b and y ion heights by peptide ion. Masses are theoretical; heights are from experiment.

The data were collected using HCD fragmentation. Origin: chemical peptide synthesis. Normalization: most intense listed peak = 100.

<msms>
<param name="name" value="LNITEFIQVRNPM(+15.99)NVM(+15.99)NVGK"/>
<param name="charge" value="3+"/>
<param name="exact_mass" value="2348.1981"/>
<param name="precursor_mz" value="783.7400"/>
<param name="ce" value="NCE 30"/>
<peak_mz>147.113 204.134 228.134 341.218 511.244 564.281 646.316 663.349 695.850 718.377 759.879 777.392 816.421 889.956 954.477 1005.001 1061.543 1118.564</peak_mz>
<h>17 11 100 14 8 7 15 6 11 8 24 13 25 30 32 48 24 9</h>
<assignment>"y1+" "y2+" "b2+" "b3+" "y9++" "y5+" "y11++" "y6+" "y12++" "b6+" "y13++" "y7+" "y14++" "y15++" "y16++" "y17++" "y18++" "y19++"</assignment>
</msms>

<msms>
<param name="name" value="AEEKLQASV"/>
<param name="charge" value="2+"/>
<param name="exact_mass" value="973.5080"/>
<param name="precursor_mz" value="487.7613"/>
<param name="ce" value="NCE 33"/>
<peak_mz>118.086 201.087 205.118 276.155 330.130 350.187 385.706 404.214 429.222 458.225 517.298 571.309 645.393 699.367 770.404 774.436 857.436 903.478</peak_mz>
<h>61 83 100 7 13 8 4 7 2 11 6 26 15 31 33 37 9 4</h>
<assignment>"y1+" "b2+" "y2+" "y3+" "b3+" "b6++" "b7++" "y4+" "b8++" "b4+" "y5+" "b5+" "y6+" "b6+" "b7+" "y7+" "b8+" "y8+"</assignment>
</msms>

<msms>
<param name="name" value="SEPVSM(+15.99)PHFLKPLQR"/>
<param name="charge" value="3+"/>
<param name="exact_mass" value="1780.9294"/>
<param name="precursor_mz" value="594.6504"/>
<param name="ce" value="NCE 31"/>
<peak_mz>175.119 217.082 257.161 513.314 519.814 568.340 641.409 641.858 685.374 734.908 754.493 783.435 901.562 1038.621 1135.673</peak_mz>
<h>8 26 3 25 5 24 10 4 70 22 9 100 9 1 12</h>
<assignment>"y1+" "b2+" "y4++" "y4+" "y8++" "y9++" "y5+" "y10++" "y11++" "y12++" "y6+" "y13++" "y7+" "y8+" "y9+"</assignment>
</msms>

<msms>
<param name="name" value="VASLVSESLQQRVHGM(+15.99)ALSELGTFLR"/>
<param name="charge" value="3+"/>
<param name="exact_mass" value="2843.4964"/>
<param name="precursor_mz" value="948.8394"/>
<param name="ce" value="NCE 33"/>
<peak_mz>171.113 175.119 258.145 371.229 470.297 706.425 724.372 851.956 905.467 922.499 980.015 1036.557 1080.073 1144.594 1188.110 1237.645 1298.706 1337.703</peak_mz>
<h>47 44 81 49 14 17 9 11 13 14 19 24 34 28 100 46 14 13</h>
<assignment>"b2+" "y1+" "b3+" "b4+" "b5+" "y6+" "y13++" "y15++" "b17++" "y8+" "y17++" "y18++" "y19++" "y20++" "y21++" "y22++" "b12+" "y24++"</assignment>
</msms>

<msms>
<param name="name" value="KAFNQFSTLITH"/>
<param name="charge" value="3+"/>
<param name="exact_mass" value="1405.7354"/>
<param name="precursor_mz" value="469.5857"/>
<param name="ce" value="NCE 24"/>
<peak_mz>129.066 156.077 200.139 231.129 242.150 257.124 292.674 295.158 336.190 347.208 368.692 370.208 409.724 412.208 461.251 483.293 575.816 584.340 589.309 671.372 736.378 818.441 823.410 924.457</peak_mz>
<h>3 78 4 7 6 51 10 28 8 7 14 60 4 21 16 51 8 85 100 93 28 18 8 9</h>
<assignment>"y2++" "y1+" "b2+" "b4++" "y4++" "y2+" "y5++" "b5++" "y6++" "b3+" "b6++" "y3+" "y7++" "b7++" "b4+" "y4+" "b10++" "y5+" "b5+" "y6+" "b6+" "y7+" "b7+" "b8+"</assignment>
</msms>

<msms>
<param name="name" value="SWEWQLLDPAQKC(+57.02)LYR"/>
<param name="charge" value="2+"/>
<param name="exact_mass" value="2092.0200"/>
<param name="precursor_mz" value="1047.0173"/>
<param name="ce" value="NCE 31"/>
<peak_mz>175.119 274.119 338.182 403.161 451.266 518.274 589.241 611.297 688.871 717.299 739.392 752.901 830.383 845.940 867.451 910.462 938.488 943.467 1035.540 1150.567 1263.651 1376.735 1504.794 1690.873</peak_mz>
<h>5 19 1 22 3 6 6 5 3 6 5 4 6 9 2 4 3 2 100 29 27 23 9 4</h>
<assignment>"y1+" "b2+" "y2+" "b3+" "y3+" "y8++" "b4+" "y4+" "y11++" "b5+" "y5+" "y12++" "b6+" "y13++" "y6+" "y14++" "y7+" "b7+" "y8+" "y9+" "y10+" "y11+" "y12+" "y13+"</assignment>
</msms>